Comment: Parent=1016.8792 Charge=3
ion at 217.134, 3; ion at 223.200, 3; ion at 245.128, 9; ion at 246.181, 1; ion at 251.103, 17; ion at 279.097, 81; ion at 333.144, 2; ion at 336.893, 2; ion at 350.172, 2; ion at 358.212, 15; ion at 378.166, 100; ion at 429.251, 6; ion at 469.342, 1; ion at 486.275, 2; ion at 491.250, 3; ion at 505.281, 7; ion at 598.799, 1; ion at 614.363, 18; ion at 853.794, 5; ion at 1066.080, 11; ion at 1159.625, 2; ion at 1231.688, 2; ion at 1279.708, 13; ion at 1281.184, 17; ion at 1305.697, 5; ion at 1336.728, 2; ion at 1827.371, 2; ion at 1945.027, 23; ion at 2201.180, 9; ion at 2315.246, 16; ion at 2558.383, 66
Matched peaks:
246.181 y2
505.281 y5
1305.697 y12
1945.027 y18
2201.180 y21
2558.383 y24
279.097 b2
378.166 b3
491.250 b4
251.103 a2
350.172 a3
217.134 internal PF-28
245.128 internal PF
358.212 internal IPF
429.251 internal PFLA
486.275 internal PFLAG
614.363 internal PFLAGK
Peptide call: DYVIPFLAGKPETLAQFPSVRVDMGAVK (90%)
PTMs: none
Molecular formula: C141H222N34O39S
Monoisotopic mass: 3047.6154 Da
Precursor error: +0.1 ppm
Matched intensity: 82%
Protein match: PUA domain containing protein (NVIE_005300, A0A060HMC6)
Residues: 40-67
Neutral mass: 3047.616 Da

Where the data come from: The sample was sourced from Nitrososphaera viennensis EN76. The sample: strain: EN76; material: cells; treatment: copper limitation (TETA chelator); time: 13 days; extract: TRIzol protein extract. The digest was prepared with trypsin. Mass spectrometer: Q Exactive Plus. Peaks come from MaxQuant's processed lists, in which most multiply charged fragments are given as 1+.